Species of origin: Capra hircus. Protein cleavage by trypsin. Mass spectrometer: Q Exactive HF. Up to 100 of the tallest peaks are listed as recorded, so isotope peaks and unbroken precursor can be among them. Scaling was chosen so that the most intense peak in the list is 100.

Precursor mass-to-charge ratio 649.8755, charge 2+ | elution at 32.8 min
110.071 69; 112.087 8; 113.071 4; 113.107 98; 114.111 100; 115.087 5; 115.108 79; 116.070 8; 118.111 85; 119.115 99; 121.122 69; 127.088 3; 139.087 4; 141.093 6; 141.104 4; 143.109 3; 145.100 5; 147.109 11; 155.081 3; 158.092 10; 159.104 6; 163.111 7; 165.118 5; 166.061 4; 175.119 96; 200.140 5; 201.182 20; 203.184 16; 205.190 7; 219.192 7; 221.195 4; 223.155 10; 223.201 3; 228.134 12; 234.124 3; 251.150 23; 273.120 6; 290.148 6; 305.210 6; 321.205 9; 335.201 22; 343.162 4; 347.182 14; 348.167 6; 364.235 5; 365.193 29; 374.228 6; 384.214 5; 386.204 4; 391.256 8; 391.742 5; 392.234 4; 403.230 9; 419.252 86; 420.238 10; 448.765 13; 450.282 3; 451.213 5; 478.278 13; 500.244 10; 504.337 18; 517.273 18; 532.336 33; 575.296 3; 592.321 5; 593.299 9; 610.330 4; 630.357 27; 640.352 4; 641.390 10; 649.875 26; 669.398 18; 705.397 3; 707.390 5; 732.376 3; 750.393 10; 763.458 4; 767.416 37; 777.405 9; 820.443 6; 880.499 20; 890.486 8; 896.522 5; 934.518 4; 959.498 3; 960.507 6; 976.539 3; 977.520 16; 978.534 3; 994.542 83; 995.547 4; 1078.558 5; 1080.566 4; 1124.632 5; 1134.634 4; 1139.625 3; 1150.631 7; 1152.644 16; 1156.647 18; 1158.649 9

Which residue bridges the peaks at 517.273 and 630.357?
A residue mass of 113.084, that of leucine or isoleucine (L/I), matches the observed gap of 113.084.

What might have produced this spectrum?
[+304.2054]-NIHLNLDR 99%

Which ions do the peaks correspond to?
110.071 imm(H)
112.087 imm(R-NH3)
113.107 reporter ion
114.111 reporter ion
115.108 reporter ion
118.111 reporter ion
119.115 reporter ion
121.122 reporter ion
158.092 y(1)-NH3
175.119 y(1)
200.140 internal-LN-CO
223.155 internal-IH-CO
228.134 internal-LN
251.150 internal-IH
273.120 y(2)-NH3
290.148 y(2)
305.210 tag ion
343.162 internal-NLD
364.235 internal-IHL
365.193 internal-HLN
384.214 y(6)²⁺
386.204 y(3)-NH3
391.256 a(1)
391.742 b(4)²⁺
403.230 y(3)
419.252 b(1)
448.765 b(5)²⁺
478.278 internal-IHLN
500.244 y(4)-NH3
504.337 a(2)
517.273 y(4)
532.336 b(2)
630.357 y(5)
649.875 parent²⁺
669.398 b(3)
750.393 y(6)-NH3
767.416 y(6)
880.499 y(7)
896.522 b(5)
1124.632 b(7)

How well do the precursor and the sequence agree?
The error is -3.5 ppm, given a calculated m/z of 649.8777.

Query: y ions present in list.
y1, y2, y3, y4, y5, y6 and y7.